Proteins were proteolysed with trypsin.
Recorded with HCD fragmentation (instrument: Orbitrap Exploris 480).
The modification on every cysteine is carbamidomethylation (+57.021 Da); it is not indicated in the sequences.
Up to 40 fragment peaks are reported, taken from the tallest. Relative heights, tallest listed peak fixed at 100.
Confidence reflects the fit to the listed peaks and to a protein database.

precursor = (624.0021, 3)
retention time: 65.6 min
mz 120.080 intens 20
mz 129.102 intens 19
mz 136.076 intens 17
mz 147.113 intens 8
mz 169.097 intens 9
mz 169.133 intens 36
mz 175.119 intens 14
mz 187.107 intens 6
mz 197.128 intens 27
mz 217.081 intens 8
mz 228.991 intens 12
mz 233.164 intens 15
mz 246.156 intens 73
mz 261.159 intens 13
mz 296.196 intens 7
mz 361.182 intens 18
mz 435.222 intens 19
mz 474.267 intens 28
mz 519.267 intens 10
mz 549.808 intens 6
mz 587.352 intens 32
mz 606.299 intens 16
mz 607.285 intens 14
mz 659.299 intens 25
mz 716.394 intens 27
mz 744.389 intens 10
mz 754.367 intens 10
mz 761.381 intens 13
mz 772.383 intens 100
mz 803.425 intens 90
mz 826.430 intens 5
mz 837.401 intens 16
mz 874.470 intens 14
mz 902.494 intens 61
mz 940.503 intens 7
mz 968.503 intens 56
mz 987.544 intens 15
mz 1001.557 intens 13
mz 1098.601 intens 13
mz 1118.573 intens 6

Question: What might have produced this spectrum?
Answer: KAGDETGLPVVSEILDAR - 99%

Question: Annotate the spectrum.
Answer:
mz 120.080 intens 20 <b3-H2O++>
mz 129.102 intens 19 <none>
mz 136.076 intens 17 <none>
mz 147.113 intens 8 <none>
mz 169.097 intens 9 <internal VS-H2O>
mz 169.133 intens 36 <internal PV-CO>
mz 175.119 intens 14 <y1>
mz 187.107 intens 6 <internal VS>
mz 197.128 intens 27 <internal PV>
mz 217.081 intens 8 <internal SE>
mz 228.991 intens 12 <none>
mz 233.164 intens 15 <none>
mz 246.156 intens 73 <y2>
mz 261.159 intens 13 <none>
mz 296.196 intens 7 <internal PVV>
mz 361.182 intens 18 <y3>
mz 435.222 intens 19 <b9++>
mz 474.267 intens 28 <y4>
mz 519.267 intens 10 <none>
mz 549.808 intens 6 <y10++>
mz 587.352 intens 32 <y5>
mz 606.299 intens 16 <none>
mz 607.285 intens 14 <none>
mz 659.299 intens 25 <b7>
mz 716.394 intens 27 <y6>
mz 744.389 intens 10 <a8>
mz 754.367 intens 10 <b8-H2O>
mz 761.381 intens 13 <none>
mz 772.383 intens 100 <b8>
mz 803.425 intens 90 <y7>
mz 826.430 intens 5 <none>
mz 837.401 intens 16 <none>
mz 874.470 intens 14 <none>
mz 902.494 intens 61 <y8>
mz 940.503 intens 7 <a10>
mz 968.503 intens 56 <b10>
mz 987.544 intens 15 <none>
mz 1001.557 intens 13 <y9>
mz 1098.601 intens 13 <none>
mz 1118.573 intens 6 <none>

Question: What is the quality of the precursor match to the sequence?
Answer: Calculated m/z: 624.0021; error: +0.1 ppm.

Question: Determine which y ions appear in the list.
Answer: y1, y2, y3, y4, y5, y6, y7, y8, y9 and y10.